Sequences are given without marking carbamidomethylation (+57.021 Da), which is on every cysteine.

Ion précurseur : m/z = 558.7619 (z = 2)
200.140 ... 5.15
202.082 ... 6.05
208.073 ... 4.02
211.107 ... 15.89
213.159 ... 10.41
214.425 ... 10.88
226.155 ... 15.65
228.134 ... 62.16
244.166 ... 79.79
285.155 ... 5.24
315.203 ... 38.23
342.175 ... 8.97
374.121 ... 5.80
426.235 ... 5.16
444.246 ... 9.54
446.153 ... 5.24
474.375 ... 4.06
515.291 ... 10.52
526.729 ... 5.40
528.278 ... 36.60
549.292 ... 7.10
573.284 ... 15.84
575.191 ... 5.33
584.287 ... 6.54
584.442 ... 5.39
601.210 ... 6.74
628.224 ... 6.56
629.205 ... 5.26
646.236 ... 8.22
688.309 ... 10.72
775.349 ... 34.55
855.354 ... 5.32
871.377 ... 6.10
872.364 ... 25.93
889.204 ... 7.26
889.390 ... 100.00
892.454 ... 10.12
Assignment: GK[Acetyl]NSDEEAPK
Probability: 0.95
Close rivals: n/a
Formula: C45H73N13O20
Calculated mass: 1115.5095 Da
Precursor error: -0.2 ppm
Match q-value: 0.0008
Protein: Inhibitor of growth protein 4 (ING4, Q9UNL4)
Location: 147-156
Protein's organism: Homo sapiens
Neutral mass: 1115.509 Da
Residues whose order the peaks leave open: G1-K2, P9-K10
Fragment ions:
- y2, 244.166
- y3, 315.203
- y4, 444.246
- y5, 573.284
- y6, 688.309
- y7, 775.349
- y8, 889.390
- b2, 228.134
- b3, 342.175
- y2-H2O, 226.155
- y4-H2O, 426.235
- y8-H2O, 871.377
- y8-NH3, 872.364
- b2-NH3, 211.107
- b8-H2O, 855.354
- a2, 200.140
- internal NS, 202.082
- internal K[Acetyl]N, 285.155
- internal DEE, 374.121
- internal NSDE, 446.153

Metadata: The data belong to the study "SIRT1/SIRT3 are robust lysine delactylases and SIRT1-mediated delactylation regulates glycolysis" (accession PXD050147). Material from Homo sapiens was analysed. Experimental condition: strain: HepG2; material: cells; health: hepatoblastoma; genotype: wild type; extract: lysine acetylation peptide enrichment (pan anti-Kac). Proteolysis: trypsin. Spectra were recorded on Q Exactive HF using HCD fragmentation.